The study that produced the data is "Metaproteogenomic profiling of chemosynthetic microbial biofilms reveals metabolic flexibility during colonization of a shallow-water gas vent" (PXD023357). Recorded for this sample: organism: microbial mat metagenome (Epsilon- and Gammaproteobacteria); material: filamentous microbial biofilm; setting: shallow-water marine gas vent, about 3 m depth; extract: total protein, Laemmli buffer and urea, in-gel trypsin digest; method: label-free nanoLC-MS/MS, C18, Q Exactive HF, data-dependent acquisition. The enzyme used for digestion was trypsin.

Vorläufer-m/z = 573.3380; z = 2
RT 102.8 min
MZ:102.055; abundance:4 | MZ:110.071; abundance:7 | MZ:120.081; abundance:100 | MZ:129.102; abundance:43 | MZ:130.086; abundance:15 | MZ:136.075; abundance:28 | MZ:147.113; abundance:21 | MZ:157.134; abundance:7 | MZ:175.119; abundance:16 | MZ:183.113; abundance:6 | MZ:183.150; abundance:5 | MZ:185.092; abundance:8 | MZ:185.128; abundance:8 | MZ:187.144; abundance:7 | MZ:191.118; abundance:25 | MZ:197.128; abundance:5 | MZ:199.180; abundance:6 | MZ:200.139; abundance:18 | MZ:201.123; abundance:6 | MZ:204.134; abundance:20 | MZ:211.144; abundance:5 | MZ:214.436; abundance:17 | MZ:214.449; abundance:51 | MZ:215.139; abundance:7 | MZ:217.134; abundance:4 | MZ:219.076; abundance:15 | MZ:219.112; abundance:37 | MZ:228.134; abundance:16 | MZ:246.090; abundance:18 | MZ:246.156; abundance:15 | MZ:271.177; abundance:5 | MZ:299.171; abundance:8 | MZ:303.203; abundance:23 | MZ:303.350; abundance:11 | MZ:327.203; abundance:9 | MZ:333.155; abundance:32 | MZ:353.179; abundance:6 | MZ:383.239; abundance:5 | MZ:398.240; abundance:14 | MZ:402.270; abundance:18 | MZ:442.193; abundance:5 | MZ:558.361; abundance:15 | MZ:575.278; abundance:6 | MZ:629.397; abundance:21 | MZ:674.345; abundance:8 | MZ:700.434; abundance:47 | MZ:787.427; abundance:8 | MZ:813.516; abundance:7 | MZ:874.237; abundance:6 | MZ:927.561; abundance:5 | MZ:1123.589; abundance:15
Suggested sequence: FANLAAGVVVGK
ID confidence: 0.99
Also possible: none in contention
Chemical formula: C53H88N14O14 | Calculated monoisotopic mass: 1144.6604 Da | Precursor mass error: +0.9 ppm | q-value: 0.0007 | Measured neutral mass: 1144.661 Da
Annotation:
MZ:102.055; abundance:4; assignment:n/a | MZ:110.071; abundance:7; assignment:n/a | MZ:120.081; abundance:100; assignment:imm(F) | MZ:129.102; abundance:43; assignment:y1-H2O | MZ:130.086; abundance:15; assignment:y1-NH3 | MZ:136.075; abundance:28; assignment:n/a | MZ:147.113; abundance:21; assignment:y1 | MZ:157.134; abundance:7; assignment:internal LA-CO | MZ:175.119; abundance:16; assignment:n/a | MZ:183.113; abundance:6; assignment:n/a | MZ:183.150; abundance:5; assignment:n/a | MZ:185.092; abundance:8; assignment:n/a | MZ:185.128; abundance:8; assignment:internal LA | MZ:187.144; abundance:7; assignment:n/a | MZ:191.118; abundance:25; assignment:a2 | MZ:197.128; abundance:5; assignment:n/a | MZ:199.180; abundance:6; assignment:n/a | MZ:200.139; abundance:18; assignment:internal NL-CO | MZ:201.123; abundance:6; assignment:n/a | MZ:204.134; abundance:20; assignment:y2 | MZ:211.144; abundance:5; assignment:n/a | MZ:214.436; abundance:17; assignment:n/a | MZ:214.449; abundance:51; assignment:n/a | MZ:215.139; abundance:7; assignment:n/a | MZ:217.134; abundance:4; assignment:n/a | MZ:219.076; abundance:15; assignment:n/a | MZ:219.112; abundance:37; assignment:b2 | MZ:228.134; abundance:16; assignment:internal NL | MZ:246.090; abundance:18; assignment:n/a | MZ:246.156; abundance:15; assignment:n/a | MZ:271.177; abundance:5; assignment:n/a | MZ:299.171; abundance:8; assignment:internal ANL | MZ:303.203; abundance:23; assignment:y3 | MZ:303.350; abundance:11; assignment:n/a | MZ:327.203; abundance:9; assignment:internal AGVV | MZ:333.155; abundance:32; assignment:b3 | MZ:353.179; abundance:6; assignment:n/a | MZ:383.239; abundance:5; assignment:n/a | MZ:398.240; abundance:14; assignment:n/a | MZ:402.270; abundance:18; assignment:y4 | MZ:442.193; abundance:5; assignment:n/a | MZ:558.361; abundance:15; assignment:y6 | MZ:575.278; abundance:6; assignment:n/a | MZ:629.397; abundance:21; assignment:y7 | MZ:674.345; abundance:8; assignment:n/a | MZ:700.434; abundance:47; assignment:y8 | MZ:787.427; abundance:8; assignment:n/a | MZ:813.516; abundance:7; assignment:y9 | MZ:874.237; abundance:6; assignment:n/a | MZ:927.561; abundance:5; assignment:y10 | MZ:1123.589; abundance:15; assignment:n/a